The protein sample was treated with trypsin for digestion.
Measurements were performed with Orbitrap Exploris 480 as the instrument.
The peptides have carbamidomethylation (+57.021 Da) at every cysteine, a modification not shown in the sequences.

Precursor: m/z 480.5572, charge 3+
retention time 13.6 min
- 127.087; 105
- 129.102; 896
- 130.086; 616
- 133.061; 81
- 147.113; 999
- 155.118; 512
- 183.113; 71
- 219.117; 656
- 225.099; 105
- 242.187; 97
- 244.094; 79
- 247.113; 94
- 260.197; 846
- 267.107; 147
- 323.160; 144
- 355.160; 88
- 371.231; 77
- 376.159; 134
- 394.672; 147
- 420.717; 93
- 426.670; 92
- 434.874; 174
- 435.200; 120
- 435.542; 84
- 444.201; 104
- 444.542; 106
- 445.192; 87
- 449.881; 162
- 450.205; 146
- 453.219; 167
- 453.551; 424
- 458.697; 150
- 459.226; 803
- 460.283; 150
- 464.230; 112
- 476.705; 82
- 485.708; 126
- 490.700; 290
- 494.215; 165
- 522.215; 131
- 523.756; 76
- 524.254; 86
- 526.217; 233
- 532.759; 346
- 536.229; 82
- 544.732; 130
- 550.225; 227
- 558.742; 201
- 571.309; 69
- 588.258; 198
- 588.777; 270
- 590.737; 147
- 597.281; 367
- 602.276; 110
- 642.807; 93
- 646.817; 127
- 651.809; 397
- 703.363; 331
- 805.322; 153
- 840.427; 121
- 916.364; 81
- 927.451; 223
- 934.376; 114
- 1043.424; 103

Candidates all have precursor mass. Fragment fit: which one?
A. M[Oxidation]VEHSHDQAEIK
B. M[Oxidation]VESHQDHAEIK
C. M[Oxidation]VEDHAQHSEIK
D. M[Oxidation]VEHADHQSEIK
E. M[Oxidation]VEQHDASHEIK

Choice A (M[Oxidation]VEHSHDQAEIK).

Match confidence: 99%
Labelled peaks:
y1: 147.113
y1-18: 129.102
y2: 260.197
precursor-64^3+: 459.226
a2: 219.117
y1-17: 130.086
y10^2+: 597.281
y9^2+: 532.759
y6: 703.363
b8^2+: 490.700
b9^2+: 526.217
y8: 927.451
y4: 460.283
int. EH: 267.107
b10^2+: 590.737
b3: 376.159
y11^2+: 646.817
y7: 840.427
y8^2+: 464.230
int. HS: 225.099
y2-18: 242.187
b2: 247.113
y7^2+: 420.717
b7^2+: 426.670
y9-17^2+: 524.254
int. DQ: 244.094
y3-18: 371.231
y9-18^2+: 523.756
b2-64: 183.113
y5-17: 571.309